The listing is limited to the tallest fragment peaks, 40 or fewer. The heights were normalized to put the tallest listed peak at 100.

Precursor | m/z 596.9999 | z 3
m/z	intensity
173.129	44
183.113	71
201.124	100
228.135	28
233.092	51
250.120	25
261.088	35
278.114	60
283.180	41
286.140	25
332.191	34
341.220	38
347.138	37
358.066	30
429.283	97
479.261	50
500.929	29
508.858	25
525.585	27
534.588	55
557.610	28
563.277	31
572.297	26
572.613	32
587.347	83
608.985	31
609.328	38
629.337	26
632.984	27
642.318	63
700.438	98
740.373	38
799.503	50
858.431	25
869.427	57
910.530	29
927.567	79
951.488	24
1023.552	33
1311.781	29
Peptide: YNSLGDLVQVLGTPGKK, high
Mods: none
Elemental formula: C80H133N21O25
Share of listed intensity explained: 42%
Bonds covered: 7 of 16
Protein: NHL repeat-containing protein 3 (Nhlrc3, Q8CCH2)
Residues: 138-154
Taxon: Mus musculus
Observed mass: 1787.978 Da
Fragment assignments: 250.12 -> a2; 261.09 -> b2-NH3; 278.11 -> b2; 283.18 -> int(PGK); 286.14 -> int(LGD); 341.22 -> int(LVQ); 347.14 -> b3-H2O; 429.28 -> y4; 587.35 -> y6; 700.44 -> y7; 799.50 -> y8; 910.53 -> y9-NH3; 927.57 -> y9; 1311.78 -> y13

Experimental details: The material is from Mus musculus. enzyme=trypsin. Fragmentation was carried out by HCD, with Orbitrap Exploris 480 as the instrument.